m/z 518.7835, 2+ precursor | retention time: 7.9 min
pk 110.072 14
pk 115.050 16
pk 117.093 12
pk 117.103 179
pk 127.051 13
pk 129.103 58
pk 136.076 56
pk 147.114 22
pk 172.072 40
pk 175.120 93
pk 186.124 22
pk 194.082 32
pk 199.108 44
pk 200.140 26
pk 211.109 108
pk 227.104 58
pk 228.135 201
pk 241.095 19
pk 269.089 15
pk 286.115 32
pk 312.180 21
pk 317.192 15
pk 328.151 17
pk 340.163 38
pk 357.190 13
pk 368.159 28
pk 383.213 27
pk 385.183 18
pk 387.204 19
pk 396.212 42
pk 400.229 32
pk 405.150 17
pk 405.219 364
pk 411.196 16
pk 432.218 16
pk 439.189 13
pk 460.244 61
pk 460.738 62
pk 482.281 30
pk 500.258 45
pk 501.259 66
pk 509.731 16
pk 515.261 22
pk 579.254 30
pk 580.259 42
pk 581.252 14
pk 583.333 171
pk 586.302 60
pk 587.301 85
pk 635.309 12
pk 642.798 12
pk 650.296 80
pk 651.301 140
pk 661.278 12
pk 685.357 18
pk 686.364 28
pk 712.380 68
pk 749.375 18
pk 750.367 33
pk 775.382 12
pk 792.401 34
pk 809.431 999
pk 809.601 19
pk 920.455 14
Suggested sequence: VQPETVAHR
Confidence: firm, 99%
PTMs: none
Chemical formula: C44H73N15O14
Calculated monoisotopic mass: 1035.5461 Da
Share of listed intensity explained: 62%
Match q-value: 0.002
Measured neutral mass: 1035.552 Da
Cleavage: one end was not made by the enzyme
Stretches of unproven order: V1-Q2
Peaks accounted for: 809.431 y7; 405.219 y7^2; 228.135 b2; 583.333 y5; 211.109 b2-NH3; 175.120 y1; 712.380 y6; 460.738 y8-NH3^2; 460.244 y8-H2O^2; 227.104 internal PE; 199.108 internal PE-CO; 396.212 y7-H2O^2; 792.401 y7-NH3; 482.281 y4; 383.213 y3; 200.140 a2; 312.180 y2; 328.151 internal PET; 920.455 y8-NH3; 110.072 imm(H)

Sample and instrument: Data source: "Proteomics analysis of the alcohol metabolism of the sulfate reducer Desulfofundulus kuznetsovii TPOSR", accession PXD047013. The sample was taken from Desulfofundulus sp. TPOSR. Recorded for this sample: strain: TPOSR (DSM 110707); genome: GCF_011393055.1; material: cells; treatment: methanol (20 mM) as electron donor; time: mid-exponential phase. The digestion used trypsin. Acquired on Orbitrap Exploris 480 with HCD.